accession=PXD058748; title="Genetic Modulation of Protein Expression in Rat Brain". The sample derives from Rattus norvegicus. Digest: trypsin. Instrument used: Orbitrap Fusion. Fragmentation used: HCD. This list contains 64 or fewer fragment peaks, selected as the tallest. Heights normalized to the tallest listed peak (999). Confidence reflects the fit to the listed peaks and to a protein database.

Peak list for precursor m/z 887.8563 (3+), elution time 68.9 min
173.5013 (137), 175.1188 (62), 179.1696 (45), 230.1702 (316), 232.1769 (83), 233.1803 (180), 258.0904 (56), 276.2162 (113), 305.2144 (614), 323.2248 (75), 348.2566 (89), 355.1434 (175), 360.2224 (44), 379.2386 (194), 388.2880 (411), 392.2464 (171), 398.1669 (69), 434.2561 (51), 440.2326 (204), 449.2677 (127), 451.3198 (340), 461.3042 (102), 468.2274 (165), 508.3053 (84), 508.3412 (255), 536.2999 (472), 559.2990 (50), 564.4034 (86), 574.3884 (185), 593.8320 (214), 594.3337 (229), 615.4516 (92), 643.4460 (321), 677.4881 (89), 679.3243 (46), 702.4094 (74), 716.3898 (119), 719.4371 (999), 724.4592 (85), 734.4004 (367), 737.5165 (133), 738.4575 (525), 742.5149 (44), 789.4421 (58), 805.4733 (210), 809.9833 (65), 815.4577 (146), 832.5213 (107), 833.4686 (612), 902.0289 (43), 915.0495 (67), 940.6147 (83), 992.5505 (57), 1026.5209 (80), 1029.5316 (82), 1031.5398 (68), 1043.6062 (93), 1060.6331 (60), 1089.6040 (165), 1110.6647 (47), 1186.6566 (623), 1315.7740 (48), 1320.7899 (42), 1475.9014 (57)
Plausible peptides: {"[+304.2071]-SGSPTVPIK[+304.2071]PPC[+57.0215]IPNGK[+304.2071]": "confident"}
Theoretical neutral mass: 2660.5505 Da; Precursor mass error: -1.3 ppm; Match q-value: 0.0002; Protein match: Calcium/calmodulin-dependent protein kinase type II subunit delta (Camk2d, P15791); Position in protein: 504-520; Precursor neutral mass: 2660.547 Da
Peak identities: 258.0904 is internal-PC[+57.0215] | 305.2144 is cleaved tag | 355.1434 is internal-PPC[+57.0215] | 360.2224 is y4^2 | 392.2464 is b1 | 449.2677 is b2 | 451.3198 is y1 | 468.2274 is internal-PPC[+57.0215]I | 508.3053 is a3 | 508.3412 is y2 | 536.2999 is b3 | 593.8320 is y8^2 | 594.3337 is y8^2+i | 643.4460 is internal-PIK[+304.2071] | 679.3243 is internal-PPC[+57.0215]IPN | 702.4094 is y4-17 | 716.3898 is b5-18 | 719.4371 is y4 | 734.4004 is b5 | 738.4575 is b9^2 | 742.5149 is internal-VPIK[+304.2071] | 805.4733 is a6 | 809.9833 is y9^2 | 815.4577 is b6-18 | 832.5213 is y5 | 833.4686 is b6 | 915.0495 is y11^2 | 940.6147 is internal-PTVPIK[+304.2071] | 992.5505 is y6 | 1043.6062 is b8 | 1089.6040 is y7 | 1186.6566 is y8 | 1475.9014 is b9